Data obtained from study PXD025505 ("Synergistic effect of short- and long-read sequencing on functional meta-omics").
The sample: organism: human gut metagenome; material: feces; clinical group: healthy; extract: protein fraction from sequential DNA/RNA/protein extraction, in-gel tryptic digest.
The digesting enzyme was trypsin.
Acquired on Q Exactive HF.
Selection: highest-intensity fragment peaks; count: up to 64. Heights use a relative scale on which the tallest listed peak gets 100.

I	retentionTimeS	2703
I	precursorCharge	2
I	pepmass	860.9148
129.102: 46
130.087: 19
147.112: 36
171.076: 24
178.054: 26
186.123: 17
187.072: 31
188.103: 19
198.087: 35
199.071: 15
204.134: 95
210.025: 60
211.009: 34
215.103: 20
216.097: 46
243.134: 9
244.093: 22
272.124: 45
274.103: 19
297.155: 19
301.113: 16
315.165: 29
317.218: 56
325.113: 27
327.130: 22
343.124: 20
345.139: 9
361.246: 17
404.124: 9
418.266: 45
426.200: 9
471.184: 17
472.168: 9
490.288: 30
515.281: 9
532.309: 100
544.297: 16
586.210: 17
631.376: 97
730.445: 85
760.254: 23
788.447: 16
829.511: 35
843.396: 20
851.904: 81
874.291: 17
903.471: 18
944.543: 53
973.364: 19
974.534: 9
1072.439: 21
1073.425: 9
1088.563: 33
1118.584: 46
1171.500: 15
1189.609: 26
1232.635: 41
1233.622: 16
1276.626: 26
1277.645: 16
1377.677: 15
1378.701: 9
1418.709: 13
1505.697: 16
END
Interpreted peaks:
| m/z | ion |
|---|---|
| 147.11 | y1 +K |
| 204.13 | y2 +G |
| 317.22 | y3 +L |
| 418.27 | y4 +T |
| 532.31 | y5 +N |
| 631.38 | y6 +V |
| 730.45 | y7 +V |
| 829.51 | y8 +V |
| 944.54 | y9 +D |
| 1118.58 | y10 +C(pam) |
| 1232.64 | y11 +N |
| 1418.71 | y13 +GE |
| 216.10 | b2 +QS |
| 129.10 | y1-H2O |
| 130.09 | y1-NH3 |
| 186.12 | y2-H2O |
| 515.28 | y5-NH3 |
| 198.09 | b2-H2O |
| 199.07 | b2-NH3 |
| 343.12 | b4-NH3 |
| 471.18 | b5-H2O |
| 472.17 | b5-NH3 |
| 586.21 | b6-NH3 |
| 760.25 | b7-NH3 |
| 874.29 | b8-H2O |
| 973.36 | b9-H2O |
| 1072.44 | b10-H2O |
| 1073.43 | b10-NH3 |
| 1171.50 | b11-H2O |
| 188.10 | a2 |
| 851.90 | precursor-H2O²⁺ |
| 187.07 | int. GE |
| 215.10 | int. DV |
| 244.09 | int. EN |
| 274.10 | int. SGE |
| 297.16 | int. VNT-H2O |
| 301.11 | int. GEN |
| 315.17 | int. VNT |
| 404.12 | int. NC(pam)D |
Proposed sequence: QSSGENC(pam)DVVVNTLGK [90%]
Modified residues: propionamide on C7
Chemical formula: C69H117N21O28S
Monoisotopic mass: 1719.8098 Da
Precursor mass error: +3.1 ppm
Backbone bonds with an ion: 13 of 15
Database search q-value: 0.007
Neutral mass: 1719.815 Da
Residues whose order the peaks leave open: Q1-S2, G4-E5